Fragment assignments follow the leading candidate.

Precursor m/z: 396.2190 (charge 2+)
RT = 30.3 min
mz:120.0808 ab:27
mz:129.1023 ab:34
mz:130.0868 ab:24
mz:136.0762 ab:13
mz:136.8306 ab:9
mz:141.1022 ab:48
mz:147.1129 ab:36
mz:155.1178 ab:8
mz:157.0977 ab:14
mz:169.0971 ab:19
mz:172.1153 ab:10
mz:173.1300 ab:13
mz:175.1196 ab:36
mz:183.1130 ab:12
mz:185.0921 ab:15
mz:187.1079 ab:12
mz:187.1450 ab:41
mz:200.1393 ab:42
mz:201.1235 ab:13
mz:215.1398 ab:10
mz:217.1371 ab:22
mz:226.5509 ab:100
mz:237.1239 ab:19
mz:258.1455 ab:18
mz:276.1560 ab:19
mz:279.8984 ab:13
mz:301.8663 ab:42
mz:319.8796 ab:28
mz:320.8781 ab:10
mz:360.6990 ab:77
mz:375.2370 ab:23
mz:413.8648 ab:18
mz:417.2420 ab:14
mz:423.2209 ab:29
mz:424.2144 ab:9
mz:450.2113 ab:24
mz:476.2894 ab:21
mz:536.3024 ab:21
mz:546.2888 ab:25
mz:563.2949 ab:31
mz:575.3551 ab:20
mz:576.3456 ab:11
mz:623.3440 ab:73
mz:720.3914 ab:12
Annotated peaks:
120.0808  imm F
129.1023  y1-H2O
130.0868  y1-NH3
141.1022  a2
147.1129  y1
169.0971  b2
258.1455  y2-H2O
276.1560  y2
360.6990  y6^2+
423.2209  y3
536.3024  y4
623.3440  y5
720.3914  y6
Candidate sequences:
1) APSIFEK, 99%
Monoisotopic mass: 790.4225 Da | Precursor error: +1.2 ppm | Order not shown by the fragments: none

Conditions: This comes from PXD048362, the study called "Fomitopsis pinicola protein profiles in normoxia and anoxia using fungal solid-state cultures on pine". Sample organism: Fomitopsis pinicola. Cleavage enzyme: trypsin. Mass spectrometer: Orbitrap Exploris 480.